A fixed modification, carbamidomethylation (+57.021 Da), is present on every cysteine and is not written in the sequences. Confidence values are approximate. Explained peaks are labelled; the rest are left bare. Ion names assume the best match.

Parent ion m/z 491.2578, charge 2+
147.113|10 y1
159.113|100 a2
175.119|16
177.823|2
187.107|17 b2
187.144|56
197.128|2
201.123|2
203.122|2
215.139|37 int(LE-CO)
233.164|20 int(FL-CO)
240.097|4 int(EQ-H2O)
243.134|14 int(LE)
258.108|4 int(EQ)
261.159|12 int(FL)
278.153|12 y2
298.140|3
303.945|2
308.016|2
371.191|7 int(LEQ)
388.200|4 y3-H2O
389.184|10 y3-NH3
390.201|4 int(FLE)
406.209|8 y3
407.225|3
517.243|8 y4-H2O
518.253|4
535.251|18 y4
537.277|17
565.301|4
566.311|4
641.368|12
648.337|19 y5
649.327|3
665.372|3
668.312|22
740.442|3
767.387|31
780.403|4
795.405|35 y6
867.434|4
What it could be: {"SVFLEQMK": 0.99}
From protein: eIF5-mimic protein 2 (BZW1, Q7L1Q6)
Position in protein: 391-398

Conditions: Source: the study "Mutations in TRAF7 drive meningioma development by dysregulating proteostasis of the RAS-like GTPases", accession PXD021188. Origin (species): Homo sapiens. Recorded for this sample: material: primary meningeal cells; extract: tryptic digest, total proteome. The proteins had been digested by trypsin. Run on Q Exactive HF.